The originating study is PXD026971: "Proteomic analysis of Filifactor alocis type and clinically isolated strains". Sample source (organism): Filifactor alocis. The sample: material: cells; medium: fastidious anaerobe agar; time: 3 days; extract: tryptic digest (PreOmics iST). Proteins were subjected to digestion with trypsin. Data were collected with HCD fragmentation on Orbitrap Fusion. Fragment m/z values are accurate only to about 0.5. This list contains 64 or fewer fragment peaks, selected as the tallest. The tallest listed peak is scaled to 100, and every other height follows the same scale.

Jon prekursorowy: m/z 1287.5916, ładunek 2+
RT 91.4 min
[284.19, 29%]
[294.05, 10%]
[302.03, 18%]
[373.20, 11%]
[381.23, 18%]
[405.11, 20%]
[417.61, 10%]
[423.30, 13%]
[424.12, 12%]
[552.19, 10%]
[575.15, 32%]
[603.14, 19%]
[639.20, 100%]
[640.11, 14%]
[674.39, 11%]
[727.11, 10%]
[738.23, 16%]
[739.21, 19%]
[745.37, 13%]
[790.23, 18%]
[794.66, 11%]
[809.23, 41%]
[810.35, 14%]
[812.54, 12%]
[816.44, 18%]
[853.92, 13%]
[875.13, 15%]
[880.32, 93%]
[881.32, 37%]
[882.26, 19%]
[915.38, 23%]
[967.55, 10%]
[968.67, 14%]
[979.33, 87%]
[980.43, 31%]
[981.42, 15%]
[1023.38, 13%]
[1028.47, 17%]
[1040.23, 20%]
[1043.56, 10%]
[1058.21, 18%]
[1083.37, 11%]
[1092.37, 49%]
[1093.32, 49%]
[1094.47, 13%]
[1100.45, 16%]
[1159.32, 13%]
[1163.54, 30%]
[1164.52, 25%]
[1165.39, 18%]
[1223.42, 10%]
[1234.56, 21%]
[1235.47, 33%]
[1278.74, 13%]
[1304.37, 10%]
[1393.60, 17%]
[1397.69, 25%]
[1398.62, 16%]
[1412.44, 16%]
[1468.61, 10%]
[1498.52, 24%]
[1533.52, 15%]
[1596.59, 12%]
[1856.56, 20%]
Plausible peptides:
1. TTVATDENDETYAAIVAAVSEEM[+15.9949]K | 99%
Molecular formula: C107H172N26O45S
Calculated mass: 2573.1691 Da
Precursor mass error: -0.2 ppm
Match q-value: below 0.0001
Protein's organism: Filifactor alocis
Neutral mass: 2573.169 Da
Annotation:
294.05,y2+
423.30,y3+
552.19,y4+
639.20,y5+
738.23,y6+
809.23,y7+
880.32,y8+
979.33,y9+
1092.37,y10+
1163.54,y11+
1234.56,y12+
1397.69,y13+
1498.52,y14+
1856.56,y17+
302.03,b3+
373.20,b4+
405.11,y3-H2O+
284.19,b3-H2O+
1058.21,b10-H2O+
1159.32,b11-H2O+
1278.74,precursor-H2O++
640.11,y5+ M+1
810.35,y7+ M+1
881.32,y8+ M+1
980.43,y9+ M+1
1164.52,y11+ M+1
1398.62,y13+ M+1